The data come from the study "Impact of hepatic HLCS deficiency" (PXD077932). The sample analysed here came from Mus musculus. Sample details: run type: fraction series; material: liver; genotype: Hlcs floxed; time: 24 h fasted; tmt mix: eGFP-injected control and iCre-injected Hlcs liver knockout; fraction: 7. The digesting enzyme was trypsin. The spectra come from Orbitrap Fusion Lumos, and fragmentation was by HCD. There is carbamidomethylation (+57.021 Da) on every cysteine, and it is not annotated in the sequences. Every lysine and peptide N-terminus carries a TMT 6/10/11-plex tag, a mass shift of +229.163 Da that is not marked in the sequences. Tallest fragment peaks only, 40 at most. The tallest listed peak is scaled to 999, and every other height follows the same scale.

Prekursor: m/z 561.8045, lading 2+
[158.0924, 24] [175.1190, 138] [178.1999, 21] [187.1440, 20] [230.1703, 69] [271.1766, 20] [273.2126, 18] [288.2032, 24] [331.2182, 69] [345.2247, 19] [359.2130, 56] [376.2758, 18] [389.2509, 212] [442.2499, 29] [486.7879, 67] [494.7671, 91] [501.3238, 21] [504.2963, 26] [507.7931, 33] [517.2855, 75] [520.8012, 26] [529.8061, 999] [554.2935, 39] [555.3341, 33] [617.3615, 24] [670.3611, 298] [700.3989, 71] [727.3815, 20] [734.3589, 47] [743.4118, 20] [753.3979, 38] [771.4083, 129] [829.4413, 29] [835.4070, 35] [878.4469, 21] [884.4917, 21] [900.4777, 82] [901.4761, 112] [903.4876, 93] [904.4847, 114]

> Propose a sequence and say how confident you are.
EM[Oxidation]LDTIR
Conf.: very high

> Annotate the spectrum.
* 175.12 = y1
* 288.20 = y2
* 389.25 = y3
* 617.36 = y5
* 359.21 = b1
* 734.36 = b4
* 835.41 = b5
* 158.09 = y1-NH3
* 271.18 = y2-NH3
* 700.40 = y6-CH4SO
* 442.25 = b2-CH4SO
* 555.33 = b3-CH4SO
* 670.36 = b4-CH4SO
* 771.41 = b5-CH4SO
* 884.49 = b6-CH4SO
* 331.22 = a1
* 529.81 = precursor-CH4SO++
* 230.17 = intact tag